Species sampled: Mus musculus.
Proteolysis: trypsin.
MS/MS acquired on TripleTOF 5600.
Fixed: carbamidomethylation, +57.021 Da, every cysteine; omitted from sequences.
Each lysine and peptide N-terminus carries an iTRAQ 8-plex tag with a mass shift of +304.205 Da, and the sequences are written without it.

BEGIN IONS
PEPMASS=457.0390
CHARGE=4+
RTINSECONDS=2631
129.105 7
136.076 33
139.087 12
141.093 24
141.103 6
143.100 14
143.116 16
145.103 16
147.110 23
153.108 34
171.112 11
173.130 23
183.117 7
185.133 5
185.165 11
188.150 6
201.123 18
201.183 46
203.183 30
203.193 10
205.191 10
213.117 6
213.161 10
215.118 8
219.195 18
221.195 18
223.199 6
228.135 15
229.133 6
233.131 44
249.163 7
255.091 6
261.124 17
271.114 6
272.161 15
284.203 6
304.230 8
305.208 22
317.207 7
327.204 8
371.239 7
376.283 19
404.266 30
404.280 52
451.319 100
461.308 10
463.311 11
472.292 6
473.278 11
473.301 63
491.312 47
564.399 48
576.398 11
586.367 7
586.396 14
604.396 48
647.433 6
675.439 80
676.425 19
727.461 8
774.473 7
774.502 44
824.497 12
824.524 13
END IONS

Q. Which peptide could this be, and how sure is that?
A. {"VSLAVLNPYIK": 0.99}

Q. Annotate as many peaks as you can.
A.
136.076 → immonium Y
143.116 → internal AV-CO
171.112 → internal AV
173.130 → internal SL-CO
185.165 → internal VL-CO
201.123 → internal SL
213.161 → internal VL
228.135 → internal LN
261.124 → internal PY
272.161 → internal SLA
327.204 → internal VLN
376.283 → a1
404.280 → b1
451.319 → y1
463.311 → a2
473.301 → b2-H2O
491.312 → b2
564.399 → y2
576.398 → a3
586.396 → b3-H2O
604.396 → b3
675.439 → b4
727.461 → y3
774.502 → b5
824.524 → y4